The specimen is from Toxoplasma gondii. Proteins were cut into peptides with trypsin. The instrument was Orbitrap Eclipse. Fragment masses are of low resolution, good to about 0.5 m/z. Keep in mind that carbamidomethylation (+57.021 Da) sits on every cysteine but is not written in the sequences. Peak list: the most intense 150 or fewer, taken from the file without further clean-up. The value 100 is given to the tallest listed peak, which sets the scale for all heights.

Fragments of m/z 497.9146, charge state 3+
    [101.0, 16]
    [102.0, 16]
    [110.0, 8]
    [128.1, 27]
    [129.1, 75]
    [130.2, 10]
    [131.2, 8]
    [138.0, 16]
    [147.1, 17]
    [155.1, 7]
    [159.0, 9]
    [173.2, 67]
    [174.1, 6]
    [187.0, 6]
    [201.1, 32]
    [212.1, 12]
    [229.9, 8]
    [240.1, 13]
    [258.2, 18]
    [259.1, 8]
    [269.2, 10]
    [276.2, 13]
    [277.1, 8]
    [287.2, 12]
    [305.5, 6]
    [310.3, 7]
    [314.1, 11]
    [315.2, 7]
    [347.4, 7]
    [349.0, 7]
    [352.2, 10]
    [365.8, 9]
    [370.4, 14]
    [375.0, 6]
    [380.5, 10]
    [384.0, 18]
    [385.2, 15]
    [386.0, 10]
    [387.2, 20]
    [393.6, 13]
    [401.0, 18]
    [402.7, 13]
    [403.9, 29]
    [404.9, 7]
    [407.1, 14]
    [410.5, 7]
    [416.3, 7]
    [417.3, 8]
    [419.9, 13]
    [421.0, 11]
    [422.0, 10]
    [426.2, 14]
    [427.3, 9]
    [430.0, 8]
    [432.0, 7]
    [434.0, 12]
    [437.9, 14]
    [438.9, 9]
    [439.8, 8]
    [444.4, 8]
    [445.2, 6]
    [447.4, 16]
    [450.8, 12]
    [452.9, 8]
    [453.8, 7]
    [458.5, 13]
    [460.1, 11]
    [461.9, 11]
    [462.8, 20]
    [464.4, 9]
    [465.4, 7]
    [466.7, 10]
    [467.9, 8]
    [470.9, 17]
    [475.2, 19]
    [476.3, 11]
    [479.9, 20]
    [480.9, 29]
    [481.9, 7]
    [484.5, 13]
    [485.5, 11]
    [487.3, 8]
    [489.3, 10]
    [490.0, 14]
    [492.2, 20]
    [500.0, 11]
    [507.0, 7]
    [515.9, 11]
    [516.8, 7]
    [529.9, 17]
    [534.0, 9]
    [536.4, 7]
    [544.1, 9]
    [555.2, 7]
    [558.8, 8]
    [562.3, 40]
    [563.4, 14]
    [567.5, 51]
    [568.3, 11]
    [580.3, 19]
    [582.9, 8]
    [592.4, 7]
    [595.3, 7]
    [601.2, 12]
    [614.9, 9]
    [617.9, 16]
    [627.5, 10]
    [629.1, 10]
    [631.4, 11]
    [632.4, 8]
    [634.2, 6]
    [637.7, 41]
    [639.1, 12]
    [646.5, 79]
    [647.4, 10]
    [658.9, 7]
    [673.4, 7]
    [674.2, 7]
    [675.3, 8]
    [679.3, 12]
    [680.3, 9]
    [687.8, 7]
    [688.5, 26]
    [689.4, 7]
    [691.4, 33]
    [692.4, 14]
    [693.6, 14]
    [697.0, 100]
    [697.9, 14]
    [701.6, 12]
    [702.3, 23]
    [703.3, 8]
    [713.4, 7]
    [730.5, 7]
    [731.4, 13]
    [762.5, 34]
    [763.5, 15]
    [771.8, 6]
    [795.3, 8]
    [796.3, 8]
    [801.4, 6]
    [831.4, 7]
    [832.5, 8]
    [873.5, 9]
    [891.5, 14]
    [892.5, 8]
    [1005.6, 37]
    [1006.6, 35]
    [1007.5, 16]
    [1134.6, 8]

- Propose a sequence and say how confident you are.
  VTGTKNEAESAQEK, probability 0.99

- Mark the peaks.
  * 129.1 = y1-H2O
* 147.1 = y1
* 173.2 = a2
* 201.1 = b2
* 258.2 = b3
* 276.2 = y2
* 365.8 = b7++
* 475.2 = y4
* 487.3 = b5
* 492.2 = p-H2O+++
* 562.3 = y5
* 563.4 = y5 isotope
* 567.5 = y10++
* 617.9 = y11++
* 646.5 = y12++
* 691.4 = y6
* 692.4 = y6 isotope
* 697.0 = y13++
* 730.5 = b7
* 762.5 = y7
* 763.5 = y7 isotope
* 801.4 = b8
* 891.5 = y8
* 892.5 = y8 isotope
* 1005.6 = y9